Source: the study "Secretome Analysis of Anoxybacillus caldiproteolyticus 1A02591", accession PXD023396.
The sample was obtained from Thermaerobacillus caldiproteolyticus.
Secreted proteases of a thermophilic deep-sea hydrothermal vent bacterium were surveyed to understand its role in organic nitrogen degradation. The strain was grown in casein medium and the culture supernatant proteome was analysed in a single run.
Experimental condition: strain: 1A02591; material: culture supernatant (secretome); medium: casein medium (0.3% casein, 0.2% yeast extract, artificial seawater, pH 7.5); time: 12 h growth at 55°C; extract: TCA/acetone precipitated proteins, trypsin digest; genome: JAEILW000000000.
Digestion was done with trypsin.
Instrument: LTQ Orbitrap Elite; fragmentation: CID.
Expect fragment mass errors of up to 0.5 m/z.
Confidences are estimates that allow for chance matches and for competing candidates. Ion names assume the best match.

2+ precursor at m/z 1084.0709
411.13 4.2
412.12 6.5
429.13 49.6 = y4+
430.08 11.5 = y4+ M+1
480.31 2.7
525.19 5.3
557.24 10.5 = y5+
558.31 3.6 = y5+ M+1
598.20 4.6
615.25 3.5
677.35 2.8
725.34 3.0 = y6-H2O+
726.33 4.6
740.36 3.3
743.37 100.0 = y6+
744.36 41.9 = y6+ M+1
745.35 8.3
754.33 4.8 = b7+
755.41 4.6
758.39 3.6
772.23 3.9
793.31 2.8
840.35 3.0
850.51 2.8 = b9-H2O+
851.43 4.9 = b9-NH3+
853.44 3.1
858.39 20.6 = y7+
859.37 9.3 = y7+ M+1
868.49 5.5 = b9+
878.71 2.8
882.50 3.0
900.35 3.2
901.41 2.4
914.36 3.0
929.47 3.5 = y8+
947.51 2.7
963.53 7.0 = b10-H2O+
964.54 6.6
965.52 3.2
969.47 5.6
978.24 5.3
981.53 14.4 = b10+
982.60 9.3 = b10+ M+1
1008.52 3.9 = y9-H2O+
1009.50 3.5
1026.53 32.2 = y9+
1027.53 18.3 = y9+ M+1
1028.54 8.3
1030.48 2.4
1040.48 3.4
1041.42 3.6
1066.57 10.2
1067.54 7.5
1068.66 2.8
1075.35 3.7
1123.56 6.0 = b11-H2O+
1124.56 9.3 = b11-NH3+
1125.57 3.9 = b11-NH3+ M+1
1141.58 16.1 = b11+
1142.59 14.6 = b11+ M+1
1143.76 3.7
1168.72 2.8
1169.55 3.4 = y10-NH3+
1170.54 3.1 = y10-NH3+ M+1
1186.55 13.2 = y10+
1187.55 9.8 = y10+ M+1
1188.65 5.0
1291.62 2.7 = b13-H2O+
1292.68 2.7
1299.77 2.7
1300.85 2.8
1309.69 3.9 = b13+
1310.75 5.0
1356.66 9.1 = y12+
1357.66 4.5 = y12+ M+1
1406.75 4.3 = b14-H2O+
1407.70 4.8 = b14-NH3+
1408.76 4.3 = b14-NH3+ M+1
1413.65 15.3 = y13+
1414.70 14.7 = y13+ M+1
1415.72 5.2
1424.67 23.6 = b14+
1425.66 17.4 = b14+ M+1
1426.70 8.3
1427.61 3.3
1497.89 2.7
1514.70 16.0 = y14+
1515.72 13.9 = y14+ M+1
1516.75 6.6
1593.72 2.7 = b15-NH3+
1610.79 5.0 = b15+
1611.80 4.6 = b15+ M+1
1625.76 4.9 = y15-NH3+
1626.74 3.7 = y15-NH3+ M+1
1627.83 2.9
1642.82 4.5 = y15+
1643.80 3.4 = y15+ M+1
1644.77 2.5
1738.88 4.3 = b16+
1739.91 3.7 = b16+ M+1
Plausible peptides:
#1 VLQALQTGGLC[Carbamidomethyl]PAN[Deamidated]WKPGQK - 0.99
Share of listed intensity explained: 75%; Bonds covered: 12 of 19